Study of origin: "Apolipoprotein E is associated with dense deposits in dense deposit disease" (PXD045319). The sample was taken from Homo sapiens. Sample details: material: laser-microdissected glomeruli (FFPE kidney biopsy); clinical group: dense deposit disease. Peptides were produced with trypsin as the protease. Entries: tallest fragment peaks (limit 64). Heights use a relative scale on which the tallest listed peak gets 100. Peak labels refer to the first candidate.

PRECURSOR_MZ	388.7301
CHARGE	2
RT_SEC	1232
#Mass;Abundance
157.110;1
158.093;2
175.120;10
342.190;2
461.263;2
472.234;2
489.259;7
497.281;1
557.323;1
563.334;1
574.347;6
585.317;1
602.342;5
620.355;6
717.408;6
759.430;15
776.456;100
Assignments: 776.456 precursor | 175.120 y1 | 574.347 a6 | 620.355 y6 | 602.342 b6 | 158.093 y1-NH3 | 563.334 y5 | 157.110 y1-H2O | 585.317 b6-NH3
Potential peptides:
- RGPPPPR (90%)
Modifications: none
Formula: C34H57N13O8
Monoisotopic mass: 775.4453 Da
Precursor error: +0.4 ppm
Backbone bonds with an ion: 3 of 6
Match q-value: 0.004